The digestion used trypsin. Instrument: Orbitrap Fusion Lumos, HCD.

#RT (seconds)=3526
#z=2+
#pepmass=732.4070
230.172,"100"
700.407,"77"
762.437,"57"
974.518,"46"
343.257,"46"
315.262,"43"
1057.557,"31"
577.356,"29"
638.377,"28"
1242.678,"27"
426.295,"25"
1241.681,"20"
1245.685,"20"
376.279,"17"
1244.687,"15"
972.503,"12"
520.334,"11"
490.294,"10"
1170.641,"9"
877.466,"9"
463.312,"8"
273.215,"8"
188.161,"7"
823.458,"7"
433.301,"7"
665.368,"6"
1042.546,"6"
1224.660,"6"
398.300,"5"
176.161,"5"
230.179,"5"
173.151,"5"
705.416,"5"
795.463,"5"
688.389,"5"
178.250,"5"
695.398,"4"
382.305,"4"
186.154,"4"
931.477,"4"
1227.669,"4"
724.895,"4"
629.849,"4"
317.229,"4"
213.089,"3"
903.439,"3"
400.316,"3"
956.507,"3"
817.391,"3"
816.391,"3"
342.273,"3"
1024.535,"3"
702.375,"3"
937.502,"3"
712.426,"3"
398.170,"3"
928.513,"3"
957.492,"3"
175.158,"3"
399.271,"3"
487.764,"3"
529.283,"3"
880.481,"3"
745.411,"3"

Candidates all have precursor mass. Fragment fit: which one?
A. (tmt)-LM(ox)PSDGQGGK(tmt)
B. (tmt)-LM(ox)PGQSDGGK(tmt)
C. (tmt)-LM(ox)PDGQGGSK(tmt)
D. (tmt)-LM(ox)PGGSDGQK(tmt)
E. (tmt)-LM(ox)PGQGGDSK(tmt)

The answer is (tmt)-LM(ox)PDGQGGSK(tmt), option C. Tally of matched b and y ions: 7 for A, 7 for B, 12 for C, 7 for D and 7 for E.

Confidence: 99%
Fragment assignments: 230.172 whole tag, 315.262 a1, 343.257 b1, 376.279 y1, 398.170 int(PDGQ), 426.295 b2-CH4SO, 463.312 y2, 487.764 y8++, 490.294 b2, 520.334 y3, 577.356 y4, 638.377 b4-CH4SO, 688.389 y5-NH3, 695.398 b5-CH4SO, 700.407 prec-CH4SO++, 702.375 b4, 705.416 y5, 745.411 y6-NH3, 762.437 y6, 823.458 b6-CH4SO, 877.466 y7, 880.481 b7-CH4SO, 937.502 b8-CH4SO, 956.507 y8-H2O, 957.492 y8-NH3, 974.518 y8, 1024.535 b9-CH4SO, 1057.557 y9-CH4SO